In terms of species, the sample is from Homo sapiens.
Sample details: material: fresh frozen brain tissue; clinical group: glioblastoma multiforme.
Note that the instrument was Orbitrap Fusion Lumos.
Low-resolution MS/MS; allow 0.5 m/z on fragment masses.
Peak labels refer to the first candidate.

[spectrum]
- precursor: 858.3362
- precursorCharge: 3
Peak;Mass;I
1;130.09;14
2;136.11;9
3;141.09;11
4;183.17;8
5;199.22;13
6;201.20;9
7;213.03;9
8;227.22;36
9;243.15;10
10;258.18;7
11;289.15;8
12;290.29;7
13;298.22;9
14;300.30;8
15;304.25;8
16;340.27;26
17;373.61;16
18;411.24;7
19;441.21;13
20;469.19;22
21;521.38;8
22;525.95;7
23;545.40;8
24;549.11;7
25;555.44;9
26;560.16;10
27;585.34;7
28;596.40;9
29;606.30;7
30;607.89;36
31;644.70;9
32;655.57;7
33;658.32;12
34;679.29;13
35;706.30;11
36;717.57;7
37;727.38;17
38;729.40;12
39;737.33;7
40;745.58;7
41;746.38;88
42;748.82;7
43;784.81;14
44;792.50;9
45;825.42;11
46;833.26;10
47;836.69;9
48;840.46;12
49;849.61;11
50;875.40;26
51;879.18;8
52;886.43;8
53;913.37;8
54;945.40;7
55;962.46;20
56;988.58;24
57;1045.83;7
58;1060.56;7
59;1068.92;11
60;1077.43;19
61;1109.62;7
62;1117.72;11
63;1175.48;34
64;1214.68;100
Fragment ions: {"289.15": "y2 +NR", "746.38": "y6", "875.40": "y7 +E", "988.58": "y8 +I", "1117.72": "y9 +E", "1214.68": "y10 +P", "607.89": "y10^2+", "658.32": "b5", "1060.56": "b8 +SWE", "1175.48": "b9 +D", "644.70": "b10^2+ +I", "727.38": "b6-H2O", "833.26": "b7-H3PO4", "913.37": "b7-H2O", "962.46": "b8-H3PO4", "1077.43": "b9-H3PO4", "300.30": "a2"}
Best match: C[+57.0215]S[+79.9663]DSQSWEDIAPEIEPC[+57.0215]AENR
Assignment confidence: 55%
Not ruled out: C[+57.0215]SDS[+79.9663]QSWEDIAPEIEPC[+57.0215]AENR (confidence 40%)
Same sequence; the site is what is uncertain.
Protein: TP53-binding protein 1 (TP53BP1, Q12888) | Residues: 781-801 | Observed mass: 2571.987 Da